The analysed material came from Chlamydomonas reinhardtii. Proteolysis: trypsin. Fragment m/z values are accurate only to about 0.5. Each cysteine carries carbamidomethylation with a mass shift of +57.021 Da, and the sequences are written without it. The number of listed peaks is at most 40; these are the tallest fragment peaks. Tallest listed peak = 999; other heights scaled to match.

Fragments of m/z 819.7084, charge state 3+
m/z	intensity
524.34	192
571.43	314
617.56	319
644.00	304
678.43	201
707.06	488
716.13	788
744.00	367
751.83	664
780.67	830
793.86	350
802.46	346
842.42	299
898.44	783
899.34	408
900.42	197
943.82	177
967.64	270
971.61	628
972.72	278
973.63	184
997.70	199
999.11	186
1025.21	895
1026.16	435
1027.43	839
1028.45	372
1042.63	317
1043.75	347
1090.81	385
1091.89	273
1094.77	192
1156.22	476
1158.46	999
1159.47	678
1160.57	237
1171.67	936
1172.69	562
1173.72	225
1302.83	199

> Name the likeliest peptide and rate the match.
IRTAETGLEAEKMEGGMEDMMK
Confidence: almost certain

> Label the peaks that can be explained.
y4 (524.34), b5 (571.43), y11 2+ (644.00), b13 2+ (716.13), y13 2+ (744.00), b14 2+ (780.67), b8 (842.42), y8 (898.44), y8 isotope (899.34), y17 2+ (943.82), b18 2+ (967.64), b9 (971.61), b9 isotope (972.72), b19 2+ (1025.21), y9 (1027.43), y9 isotope (1028.45), b10 (1042.63), b20 2+ (1090.81), y20 2+ (1094.77), b21 2+ (1156.22), y10 (1158.46), y10 isotope (1159.47), b11 (1171.67)

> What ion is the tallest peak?
m/z 1158.46 is labelled y10, which refers to the last 10 residues (MEGGMEDMMK), charge 1+.

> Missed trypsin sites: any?
n = 2; after R2 and K12.

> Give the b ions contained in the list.
b5, b8, b9, b10, b11, b13, b14, b18, b19, b20 and b21.